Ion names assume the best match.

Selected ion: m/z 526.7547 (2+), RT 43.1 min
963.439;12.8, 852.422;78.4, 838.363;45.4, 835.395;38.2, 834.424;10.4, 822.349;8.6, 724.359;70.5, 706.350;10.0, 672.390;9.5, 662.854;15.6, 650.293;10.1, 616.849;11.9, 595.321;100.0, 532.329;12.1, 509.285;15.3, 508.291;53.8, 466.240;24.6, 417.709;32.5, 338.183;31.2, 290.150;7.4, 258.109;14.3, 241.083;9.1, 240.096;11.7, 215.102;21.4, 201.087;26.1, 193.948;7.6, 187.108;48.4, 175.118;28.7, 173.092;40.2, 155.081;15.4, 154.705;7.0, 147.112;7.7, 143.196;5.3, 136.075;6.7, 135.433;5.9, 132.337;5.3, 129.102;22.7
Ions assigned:
175.118	y1
338.183	y2
508.291	y4
595.321	y5
724.359	y6
852.422	y7
201.087	b2
706.350	y6-H2O
835.395	y7-NH3
417.709	y7-H2O 2+
173.092	a2
240.096	internal EQ-H2O
258.109	internal EQ
136.075	imm. Y
Plausible peptides:
- AEQESGLYR 99%
Mods: none | Calculated mass: 1051.4934 Da | Cleavages seen: 6 of 8 | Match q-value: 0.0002 | Protein match: Midasin (MDN1, Q9NU22) | Position in protein: 3546-3554 | Neutral mass: 1051.495 Da | Residues the ladder does not order: A1-E2, G6-L7

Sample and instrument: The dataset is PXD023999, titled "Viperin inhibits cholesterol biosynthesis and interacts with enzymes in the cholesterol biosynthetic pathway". The sample analysed here came from Homo sapiens. Experimental condition: strain: HEK293T; material: cells; genotype: 3x-FLAG empty vector; treatment: anti-FLAG pull-down; extract: anti-FLAG immunoprecipitation. Proteins were proteolysed with trypsin. These are HCD spectra acquired on Orbitrap Fusion.